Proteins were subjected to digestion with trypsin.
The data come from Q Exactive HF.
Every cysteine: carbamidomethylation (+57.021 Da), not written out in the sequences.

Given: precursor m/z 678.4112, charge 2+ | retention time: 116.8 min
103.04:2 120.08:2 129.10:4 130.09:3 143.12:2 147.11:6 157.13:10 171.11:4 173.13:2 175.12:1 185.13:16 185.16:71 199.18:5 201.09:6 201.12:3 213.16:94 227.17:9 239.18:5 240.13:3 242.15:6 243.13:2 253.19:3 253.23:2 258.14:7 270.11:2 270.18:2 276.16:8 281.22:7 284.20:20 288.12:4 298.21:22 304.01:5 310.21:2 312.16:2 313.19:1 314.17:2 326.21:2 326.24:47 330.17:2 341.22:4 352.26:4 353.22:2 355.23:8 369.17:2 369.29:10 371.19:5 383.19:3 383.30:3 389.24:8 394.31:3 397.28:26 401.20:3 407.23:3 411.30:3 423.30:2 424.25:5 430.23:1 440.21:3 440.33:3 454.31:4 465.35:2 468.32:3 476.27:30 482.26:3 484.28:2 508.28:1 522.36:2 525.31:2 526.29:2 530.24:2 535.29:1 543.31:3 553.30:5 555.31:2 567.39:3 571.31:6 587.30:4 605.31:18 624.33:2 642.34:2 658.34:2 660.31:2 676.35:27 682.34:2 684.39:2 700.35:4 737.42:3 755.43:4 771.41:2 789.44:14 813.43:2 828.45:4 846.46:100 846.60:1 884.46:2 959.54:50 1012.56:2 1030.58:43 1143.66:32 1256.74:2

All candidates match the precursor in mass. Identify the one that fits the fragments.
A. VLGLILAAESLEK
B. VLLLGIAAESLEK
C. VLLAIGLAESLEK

The answer is VLLAIGLAESLEK, option C.

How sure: 99%
Peaks accounted for: 129.10 = y1-H2O | 130.09 = y1-NH3 | 143.12 = internal IG-CO | 147.11 = y1 | 157.13 = internal LA-CO | 171.11 = internal IG | 173.13 = internal SL-CO | 185.13 = internal LA | 185.16 = a2 | 199.18 = internal LL-CO | 201.09 = internal AE | 201.12 = internal SL | 213.16 = b2 | 227.17 = internal LL | 242.15 = internal AIG | 243.13 = internal LE | 258.14 = y2-H2O | 270.11 = internal AES-H2O | 276.16 = y2 | 284.20 = internal IGL | 288.12 = internal AES | 298.21 = internal LLA | 314.17 = internal LAE | 326.24 = b3 | 330.17 = y6-NH3++ | 355.23 = internal LAIG | 369.29 = a4 | 389.24 = y3 | 397.28 = b4 | 401.20 = internal LAES | 411.30 = internal LLAI | 476.27 = y4 | 567.39 = b6 | 587.30 = y5-H2O | 605.31 = y5 | 658.34 = y6-H2O | 676.35 = y6 | 789.44 = y7 | 828.45 = y8-H2O | 846.46 = y8 | 959.54 = y9 | 1030.58 = y10 | 1143.66 = y11 | 1256.74 = y12